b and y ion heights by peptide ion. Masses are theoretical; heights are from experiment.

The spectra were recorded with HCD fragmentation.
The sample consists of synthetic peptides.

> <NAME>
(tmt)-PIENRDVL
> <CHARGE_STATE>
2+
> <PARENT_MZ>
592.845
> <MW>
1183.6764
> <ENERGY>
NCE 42
#mass/charge  rel. int.  Ion
132.102  18  y1
231.170  22  y2
251.653  3  y4^2
327.223  5  b1
420.250  23  b5^2
440.307  82  b2
477.764  100  b6^2
502.298  12  y4
527.298  7  b7^2
569.350  76  b3
616.341  67  y5
683.393  32  b4
745.384  19  y6
858.468  17  y7

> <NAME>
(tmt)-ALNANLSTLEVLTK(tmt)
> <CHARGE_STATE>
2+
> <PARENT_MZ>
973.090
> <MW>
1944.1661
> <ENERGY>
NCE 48
#mass/charge  rel. int.  Ion
301.207  100  b1
376.276  27  y1
414.291  39  b2
477.323  21  y2
528.334  50  b3
590.407  10  y3
599.371  22  b4
689.476  4  y4
713.414  34  b5
818.518  2  y5
826.498  8  b6
913.530  5  b7
931.603  1  y6
1014.578  3  b8
1127.662  1  b9
1256.705  2  b10

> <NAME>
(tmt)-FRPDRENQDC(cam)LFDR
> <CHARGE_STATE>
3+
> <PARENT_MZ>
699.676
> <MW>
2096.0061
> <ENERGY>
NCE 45
#mass/charge  rel. int.  Ion
175.119  100  y1
267.173  3  b2^2
290.146  8  y2
373.213  14  b4^2
377.239  11  b1
437.214  10  y3
451.264  2  b5^2
515.785  4  b6^2
550.298  10  y4
572.807  6  b7^2
630.393  3  b3
636.836  3  b8^2
676.804  6  y10^2
694.349  17  b9^2
710.329  29  y5
745.419  14  b4
782.844  1  y12^2
825.356  6  y6
953.415  5  y7
1067.458  6  y8
1196.500  5  y9

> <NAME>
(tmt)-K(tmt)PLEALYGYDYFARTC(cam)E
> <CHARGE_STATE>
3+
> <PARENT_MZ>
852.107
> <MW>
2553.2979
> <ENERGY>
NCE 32
#mass/charge  rel. int.  Ion
148.060  2  y1
294.218  19  b1^2
308.091  5  y2
342.744  2  b2^2
399.286  8  b3^2
409.139  3  y3
463.807  65  b4^2
499.326  97  b5^2
555.868  100  b6^2
565.240  5  y4
587.428  27  b1
636.277  10  y5
637.400  40  b7^2
665.910  33  b8^2
722.796  1  y11^2
747.442  7  b9^2
783.345  13  y6
797.565  2  b3
804.956  37  b10^2
886.487  8  b11^2
926.608  6  b4
946.409  29  y7
960.021  2  b12^2
995.540  2  b13^2
997.645  10  b5
1061.436  15  y8
1073.590  1  b14^2
1110.729  8  b6
1224.499  9  y9
1273.792  1  b7
1281.521  32  y10
1330.813  2  b8
1444.584  16  y11
1557.668  3  y12
1628.705  3  y13
1967.884  2  y16

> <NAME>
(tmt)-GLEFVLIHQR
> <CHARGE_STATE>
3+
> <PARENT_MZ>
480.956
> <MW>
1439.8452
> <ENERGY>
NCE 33
#mass/charge  rel. int.  Ion
175.119  24  y1
220.622  60  y3^2
277.164  34  y4^2
287.192  3  b1
303.178  32  y2
333.706  30  y5^2
383.240  8  y6^2
400.276  16  b2
440.236  100  y3
456.774  2  y7^2
529.318  75  b3
553.320  69  y4
666.405  56  y5
676.387  79  b4
765.473  8  y6
775.455  42  b5
888.539  16  b6
912.541  2  y7
1001.623  2  b7

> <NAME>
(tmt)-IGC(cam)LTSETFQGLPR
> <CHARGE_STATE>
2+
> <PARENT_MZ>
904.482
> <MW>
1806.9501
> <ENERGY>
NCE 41
#mass/charge  rel. int.  Ion
175.119  91  y1
272.172  100  y2
343.254  80  b1
385.256  15  y3
400.276  48  b2
442.277  37  y4
474.251  2  y8^2
560.306  98  b3
570.336  15  y5
673.390  60  b4
717.404  25  y6
774.438  65  b5
818.452  49  y7
861.470  29  b6
947.495  12  y8
990.513  52  b7
1034.526  23  y9
1091.560  45  b8
1135.574  23  y10
1238.629  11  b9
1248.658  14  y11
1366.687  6  b10
1408.689  6  y12
1423.709  11  b11
1465.710  32  y13

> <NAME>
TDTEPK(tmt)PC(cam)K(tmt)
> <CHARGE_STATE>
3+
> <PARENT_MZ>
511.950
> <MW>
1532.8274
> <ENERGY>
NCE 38
#mass/charge  rel. int.  Ion
217.082  26  b2
317.183  27  y3^2
318.130  8  b3
376.276  12  y1
447.172  1  b4
495.812  10  y4^2
536.306  12  y2
544.339  100  y5^2
608.860  5  y6^2
633.359  47  y3
659.384  10  y7^2
716.897  2  y8^2

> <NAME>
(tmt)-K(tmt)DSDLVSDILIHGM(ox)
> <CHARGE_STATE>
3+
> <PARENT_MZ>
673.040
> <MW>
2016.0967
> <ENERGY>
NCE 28
#mass/charge  rel. int.  Ion
166.053  10  y1
223.075  10  y2
351.731  31  b2^2
360.134  56  y3
452.761  52  b4^2
473.218  11  y4
509.303  15  b5^2
558.837  27  b6^2
602.353  7  b7^2
659.866  79  b8^2
699.386  6  y6
716.408  64  b9^2
772.950  100  b10^2
829.492  51  b11^2
901.445  5  y8
1113.597  5  y10

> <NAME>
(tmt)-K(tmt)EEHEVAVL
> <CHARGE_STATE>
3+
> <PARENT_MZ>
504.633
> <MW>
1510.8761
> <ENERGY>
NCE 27
#mass/charge  rel. int.  Ion
132.102  14  y1
231.170  18  y2
423.260  4  b3^2
491.790  14  b4^2
556.311  39  b5^2
605.845  35  b6^2
641.364  100  b7^2
690.898  16  b8^2

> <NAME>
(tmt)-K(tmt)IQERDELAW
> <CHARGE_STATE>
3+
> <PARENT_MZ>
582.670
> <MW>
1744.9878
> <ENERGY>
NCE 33
#mass/charge  rel. int.  Ion
205.097  100  y1
276.134  43  y2
294.218  25  b1^2
350.760  13  b2^2
414.789  11  b3^2
479.310  17  b4^2
518.261  2  y4
557.361  6  b5^2
587.428  3  b1
614.874  29  b6^2
679.396  46  b7^2
735.938  48  b8^2
771.456  76  b9^2
789.389  6  y6
918.432  3  y7
1046.490  6  y8
1159.574  6  y9

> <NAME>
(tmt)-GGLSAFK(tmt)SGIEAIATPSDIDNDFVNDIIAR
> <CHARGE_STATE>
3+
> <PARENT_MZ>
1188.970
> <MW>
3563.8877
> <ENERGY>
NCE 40
#mass/charge  rel. int.  Ion
175.119  33  y1
246.156  10  y2
287.192  8  b1
344.213  12  b2
359.240  7  y3
457.297  15  b3
472.324  60  y4
544.329  18  b4
560.350  18  b7^2
587.351  15  y5
603.866  9  b8^2
615.366  19  b5
632.377  32  b9^2
688.919  24  b10^2
701.394  12  y6
753.440  100  b11^2
762.435  13  b6
788.959  80  b12^2
800.462  9  y7
845.501  28  b13^2
881.019  19  b14^2
931.543  7  b15^2
947.531  48  y8
1062.558  8  y9
1081.099  3  b18^2
1119.693  7  b7
1176.601  28  y10
1206.725  4  b8
1263.746  4  b9
1291.628  8  y11
1376.830  4  b10
1404.712  12  y12
1505.873  7  b11
1606.771  2  y14
1703.823  7  y15

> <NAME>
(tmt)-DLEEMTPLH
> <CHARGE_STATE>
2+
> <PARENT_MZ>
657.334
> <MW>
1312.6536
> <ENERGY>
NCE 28
#mass/charge  rel. int.  Ion
156.077  100  y1
269.161  4  y2
345.197  3  b1
366.214  34  y3
458.281  3  b2
467.261  4  y4
587.324  8  b3
598.302  3  y5
716.366  24  b4
847.407  30  b5
948.455  63  b6
1045.507  6  b7
1158.591  42  b8

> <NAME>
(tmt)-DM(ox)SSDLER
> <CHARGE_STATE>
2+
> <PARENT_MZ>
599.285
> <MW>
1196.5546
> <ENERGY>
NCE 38
#mass/charge  rel. int.  Ion
175.119  84  y1
304.162  4  y2
345.197  27  b1
417.246  100  y3
492.233  3  b2
532.273  5  y4
579.265  2  b3
619.305  17  y5
666.297  2  b4
706.337  12  y6
781.324  27  b5
853.372  3  y7
894.408  6  b6
1023.450  4  b7